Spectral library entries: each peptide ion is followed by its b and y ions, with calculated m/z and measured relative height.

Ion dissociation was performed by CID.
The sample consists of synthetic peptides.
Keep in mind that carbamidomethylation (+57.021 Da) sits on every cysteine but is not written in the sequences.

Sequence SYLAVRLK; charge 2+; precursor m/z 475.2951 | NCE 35
	586.40/1000 [y5]
	699.49/940 [y6]
	350.25/630 [y6++]
	251.10/570 [b2]
	515.37/410 [y4]
	364.19/280 [b3]
	416.30/170 [y3]
	431.78/130 [y7++]
	803.48/130 [b7]
	435.22/100 [b4]
	690.39/80 [b6]
	260.20/30 [y2]
	147.11/20 [y1]
	345.70/20 [b6++]
	534.29/20 [b5]
	293.71/10 [y5++]

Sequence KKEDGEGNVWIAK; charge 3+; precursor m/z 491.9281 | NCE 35
	517.31/1000 [y4]
	616.38/350 [y5]
	787.45/260 [y7]
	479.24/230 [b9++]
	331.23/210 [y3]
	664.34/200 [b12++]
	628.82/160 [b11++]
	218.15/150 [y2]
	673.34/150 [y12++]
	730.42/120 [y6]
	572.28/110 [b10++]
	687.33/110 [b6]
	429.70/90 [b8++]
	344.17/80 [b6++]
	308.69/70 [y5++]
	372.68/60 [b7++]
	394.23/60 [y7++]
	501.27/60 [b4]
	251.14/50 [b4++]
	558.29/50 [b5]
	147.11/40 [y1]
	365.72/40 [y6++]
	386.24/40 [b3]
	744.35/40 [b7]
	858.40/40 [b8]
	259.16/30 [y4++]
	957.46/20 [b9]
	973.51/20 [y9]
	257.20/10 [b2]

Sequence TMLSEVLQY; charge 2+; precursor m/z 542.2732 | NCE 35
	902.47/1000 [b8]
	661.32/850 [b6]
	423.22/750 [y3]
	182.08/380 [y1]
	774.41/360 [b7]
	522.29/290 [y4]
	310.14/250 [y2]
	562.25/220 [b5]
	233.10/140 [b2]
	738.37/70 [y6]
	346.18/50 [b3]
	433.21/50 [b4]
	651.33/50 [y5]
	851.45/50 [y7]

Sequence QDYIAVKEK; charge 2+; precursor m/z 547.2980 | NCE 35
	574.36/1000 [y5]
	503.32/845 [y4]
	425.76/479 [y7++]
	404.25/423 [y3]
	483.27/366 [y8++]
	850.50/366 [y7]
	687.44/338 [y6]
	947.48/310 [b8]
	520.24/296 [b4]
	407.16/253 [b3]
	244.09/183 [b2]
	276.16/155 [y2]
	690.35/141 [b6]
	474.25/127 [b8++]
	344.22/113 [y6++]
	591.28/70 [b5]
	965.53/70 [y8]
	287.68/42 [y5++]
	409.72/28 [b7++]
	818.44/28 [b7]

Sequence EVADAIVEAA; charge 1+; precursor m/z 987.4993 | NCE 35
	898.45/1000 [b9]
	827.41/440 [b8]
	698.37/220 [b7]
	599.30/200 [b6]
	486.22/20 [b5]
	759.39/20 [y8]

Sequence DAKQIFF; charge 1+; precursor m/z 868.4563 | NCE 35
	703.38/1000 [b6]
	556.31/580 [b5]
	753.43/260 [y6]
	443.22/220 [b4]
	682.39/110 [y5]
	554.30/60 [y4]
	426.24/40 [y3]
	315.17/30 [b3]
	313.15/20 [y2]

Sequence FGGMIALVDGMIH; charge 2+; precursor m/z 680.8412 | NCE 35
	855.44/1000 [y8]
	671.32/660 [y6]
	572.25/580 [y5]
	784.40/520 [y7]
	968.52/370 [y9]
	577.28/300 [b6]
	789.43/290 [b8]
	506.24/250 [b5]
	457.22/190 [y4]
	904.46/160 [b9]
	393.16/130 [b4]
	690.36/120 [b7]
	578.80/100 [y11++]
	262.12/90 [b3]
	1205.61/70 [b12]
	550.29/60 [y10++]
	269.16/40 [y2]
	961.48/40 [b10]
	1092.52/40 [b11]
	400.20/30 [y3]
	484.77/30 [y9++]
	607.31/30 [y12++]
	1099.56/30 [y10]
	205.10/20 [b2]
	428.22/20 [y8++]
	1156.59/20 [y11]

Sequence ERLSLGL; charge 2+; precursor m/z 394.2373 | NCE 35
	189.12/1000 [y2]
	599.35/760 [b5]
	656.37/520 [b6]
	132.10/370 [y1]
	302.21/190 [y3]
	502.32/180 [y5]
	486.27/140 [b4]
	286.15/120 [b2]
	328.69/80 [b6++]
	243.64/30 [b4++]
	389.24/30 [y4]
	300.18/20 [b5++]
	329.72/20 [y6++]
	399.24/20 [b3]
	658.42/20 [y6]

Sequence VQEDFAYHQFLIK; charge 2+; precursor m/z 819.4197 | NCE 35
	785.47/1000 [y6]
	746.37/741 [b12++]
	583.82/667 [y9++]
	705.86/629 [y11++]
	948.53/556 [y7]
	1491.73/519 [b12]
	690.31/481 [b6]
	1019.57/481 [y8]
	1166.64/444 [y9]
	769.89/407 [y12++]
	1410.71/407 [y11]
	689.82/370 [b11++]
	633.28/333 [b10++]
	648.41/333 [y5]
	1378.64/259 [b11]
	520.35/222 [y4]
	619.27/222 [b5]
	1281.66/222 [y10]
	474.77/185 [y7++]
	641.33/185 [y10++]
	990.43/185 [b8]
	357.18/148 [b3]
	559.75/148 [b9++]
	1118.49/148 [b9]
	1265.56/148 [b10]
	260.20/111 [y2]
	373.28/111 [y3]
	472.20/111 [b4]
	495.72/74 [b8++]
	853.37/74 [b7]
	510.29/37 [y8++]